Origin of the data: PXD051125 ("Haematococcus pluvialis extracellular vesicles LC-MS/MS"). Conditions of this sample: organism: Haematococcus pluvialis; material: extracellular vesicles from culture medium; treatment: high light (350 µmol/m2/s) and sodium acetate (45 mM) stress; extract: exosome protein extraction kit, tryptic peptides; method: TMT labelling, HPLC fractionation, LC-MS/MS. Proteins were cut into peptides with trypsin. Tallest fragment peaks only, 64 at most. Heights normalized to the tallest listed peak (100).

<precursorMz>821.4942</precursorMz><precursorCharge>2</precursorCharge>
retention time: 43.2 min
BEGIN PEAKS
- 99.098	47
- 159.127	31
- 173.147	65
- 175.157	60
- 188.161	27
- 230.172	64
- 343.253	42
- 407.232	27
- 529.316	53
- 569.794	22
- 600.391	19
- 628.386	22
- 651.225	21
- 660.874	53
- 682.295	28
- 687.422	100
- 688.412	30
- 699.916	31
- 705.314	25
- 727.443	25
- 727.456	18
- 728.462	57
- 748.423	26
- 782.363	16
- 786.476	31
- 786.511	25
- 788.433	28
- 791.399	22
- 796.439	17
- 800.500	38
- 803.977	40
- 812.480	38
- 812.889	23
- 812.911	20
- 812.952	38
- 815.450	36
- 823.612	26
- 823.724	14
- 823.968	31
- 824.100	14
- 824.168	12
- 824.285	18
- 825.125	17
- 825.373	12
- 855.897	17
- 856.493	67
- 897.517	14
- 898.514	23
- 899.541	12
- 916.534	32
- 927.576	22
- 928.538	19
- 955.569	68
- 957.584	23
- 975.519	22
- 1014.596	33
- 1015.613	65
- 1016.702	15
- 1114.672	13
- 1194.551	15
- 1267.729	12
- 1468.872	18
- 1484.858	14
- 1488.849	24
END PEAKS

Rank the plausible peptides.
[TMT6plex]-IADVVEVPVDK[TMT6plex] (99%)

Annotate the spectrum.
230.17 [whole tag], 343.25 [b1], 529.32 [b3], 600.39 [a4], 628.39 [b4], 687.42 [y4], 727.46 [b5], 812.48 [precursor-H2O^2+], 856.49 [b6], 897.52 [y6-H2O], 898.51 [y6-NH3], 955.57 [b7], 1014.60 [y7]